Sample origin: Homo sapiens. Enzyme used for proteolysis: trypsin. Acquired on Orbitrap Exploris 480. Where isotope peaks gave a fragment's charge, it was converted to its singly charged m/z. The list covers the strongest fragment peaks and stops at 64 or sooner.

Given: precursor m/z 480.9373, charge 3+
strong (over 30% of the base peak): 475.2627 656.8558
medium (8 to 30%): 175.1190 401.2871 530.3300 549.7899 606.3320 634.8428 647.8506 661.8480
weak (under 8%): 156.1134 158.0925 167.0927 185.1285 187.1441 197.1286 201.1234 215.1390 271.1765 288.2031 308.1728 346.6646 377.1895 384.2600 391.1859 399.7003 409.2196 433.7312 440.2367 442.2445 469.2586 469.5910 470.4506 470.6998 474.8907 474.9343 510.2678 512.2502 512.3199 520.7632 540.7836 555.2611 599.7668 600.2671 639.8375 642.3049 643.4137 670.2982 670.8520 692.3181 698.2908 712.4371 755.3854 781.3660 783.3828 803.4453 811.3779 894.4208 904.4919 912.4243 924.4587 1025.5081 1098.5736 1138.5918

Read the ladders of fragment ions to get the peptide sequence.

Precursor record: m/z 480.9373 | charge 3+ | neutral mass 1439.790 Da.

The y series is read from the C-terminus and starts from water plus a proton (19.018):
y1 175.1190: +156.1012 = R
y2 288.2031: +113.0841 = L/I
y3 401.2871: +113.0840 = L/I
y4 530.3300: +129.0429 = E
y5 643.4137: +113.0837 = L/I
y6 803.4453: +160.0316 = C(+57.02)
y7 904.4919: +101.0466 = T
y8 1098.5736: +194.0817 = H(+57.02)
Final y -> MH+: 342.22 = residues left unassigned

Putting the steps together: [gap 342.22]H(+57.02)TC(+57.02)LELLR. This is not a full sequence. Mass does not tell L from I, so L stands for either.

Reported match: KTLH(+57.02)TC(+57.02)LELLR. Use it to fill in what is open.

Gap 342.22 -> KTL (342.227)
Total: 1439.792 Da calculated, 1439.790 Da from the precursor.

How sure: good, 90%
Annotated peaks:
y10 2+: 656.8558
p-NH3 3+: 475.2627
y1: 175.1190
y9 2+: 606.3320
y8 2+: 549.7899
y4: 530.3300
y3: 401.2871
y10-H2O 2+: 647.8506
y7: 904.4919
y5: 643.4137
int. TL-CO: 187.1441
int. TLH(+57.02): 409.2196
int. TL-H2O: 197.1286
y1-NH3: 158.0925
y6: 803.4453
y2-NH3: 271.1765
y8: 1098.5736
y2: 288.2031
b6-NH3 2+: 391.1859
int. TL: 215.1390
p-H2O 3+: 474.9343
b8-NH3 2+: 512.2502
y4-H2O: 512.3199
b6-NH3: 781.3660
int. LH(+57.02): 308.1728
y8-H2O 2+: 540.7836
int. TLH(+57.02)T: 510.2678
y3-NH3: 384.2600
b8 2+: 520.7632
b6 2+: 399.7003